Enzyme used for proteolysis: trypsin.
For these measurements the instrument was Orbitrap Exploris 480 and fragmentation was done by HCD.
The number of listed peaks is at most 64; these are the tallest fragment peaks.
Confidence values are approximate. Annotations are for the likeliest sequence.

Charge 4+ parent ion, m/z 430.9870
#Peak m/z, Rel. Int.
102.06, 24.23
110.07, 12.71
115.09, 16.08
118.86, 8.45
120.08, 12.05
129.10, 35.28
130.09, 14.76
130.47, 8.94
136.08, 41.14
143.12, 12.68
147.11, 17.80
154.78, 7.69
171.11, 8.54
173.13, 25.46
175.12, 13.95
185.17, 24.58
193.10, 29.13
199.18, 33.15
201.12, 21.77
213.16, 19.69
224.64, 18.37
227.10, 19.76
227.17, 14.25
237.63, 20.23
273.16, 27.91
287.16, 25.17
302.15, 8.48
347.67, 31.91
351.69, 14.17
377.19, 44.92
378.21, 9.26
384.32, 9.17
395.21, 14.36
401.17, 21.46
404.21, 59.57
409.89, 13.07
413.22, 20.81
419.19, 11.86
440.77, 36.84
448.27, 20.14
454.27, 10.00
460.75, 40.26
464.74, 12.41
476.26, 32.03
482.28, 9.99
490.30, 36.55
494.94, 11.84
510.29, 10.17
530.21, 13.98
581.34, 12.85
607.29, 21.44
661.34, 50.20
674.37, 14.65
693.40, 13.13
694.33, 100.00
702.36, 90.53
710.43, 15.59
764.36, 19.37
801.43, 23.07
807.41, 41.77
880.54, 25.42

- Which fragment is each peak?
  y1 +K at 147.11 | y3 +HE at 413.22 | y5 +GH at 607.29 | y6 +S at 694.33 | y6^2 at 347.67 | y7 +L at 807.41 | y7^2 at 404.21 | y8^2 +L at 460.75 | y9^2 +V at 510.29 | b3 +GYR at 377.19 | b4 +V at 476.26 | b5^2 +P at 287.16 | b6 +E at 702.36 | b7 +V at 801.43 | y1-18 at 129.10 | y1-17 at 130.09 | y3-18 at 395.21 | a2 at 193.10 | a4 at 448.27 | a6 at 674.37 | LS-28 internal at 173.13 | VL-28 internal at 185.17 | LL-28 internal at 199.18 | LS internal at 201.12 | VL internal at 213.16 | PE internal at 227.10 | LL internal at 227.17 | imm. E at 102.06 | imm. H at 110.07 | imm. Y at 136.08

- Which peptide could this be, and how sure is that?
  GYRVPEVLLSGHHEK
Confidence: 0.99
Alternative assignments: none in contention